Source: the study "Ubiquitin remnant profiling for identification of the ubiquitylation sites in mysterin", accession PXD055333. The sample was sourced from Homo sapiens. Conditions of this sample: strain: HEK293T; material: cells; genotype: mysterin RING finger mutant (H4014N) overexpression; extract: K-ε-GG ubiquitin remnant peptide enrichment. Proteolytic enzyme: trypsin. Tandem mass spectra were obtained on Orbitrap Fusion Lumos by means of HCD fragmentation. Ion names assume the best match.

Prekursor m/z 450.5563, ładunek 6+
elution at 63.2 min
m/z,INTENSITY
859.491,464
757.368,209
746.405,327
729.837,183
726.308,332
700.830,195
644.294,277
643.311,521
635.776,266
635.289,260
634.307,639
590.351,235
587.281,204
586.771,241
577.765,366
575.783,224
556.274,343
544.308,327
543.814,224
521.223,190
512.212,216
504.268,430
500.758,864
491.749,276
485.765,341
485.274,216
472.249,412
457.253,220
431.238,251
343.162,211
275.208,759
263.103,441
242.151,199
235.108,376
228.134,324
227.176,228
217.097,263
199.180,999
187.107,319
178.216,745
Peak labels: 275.208: y2 +KK | 590.351: y5 +TVD | 472.249: y8++ +SEH | 500.758: y9++ +G | 227.176: b2 +LI | 643.311: b10++ | 757.368: b12++ +LD | 187.107: y3-NH3++ | 491.749: y9-H2O++ | 556.274: y10-NH3++ | 485.274: b4-NH3 | 634.307: b10-H2O++ | 199.180: a2 | 242.151: internal IQ
Likeliest peptide: LIQFHFHW[+31.9898]GSLDGQGSEHTVDKK
Confidence in the match: speculative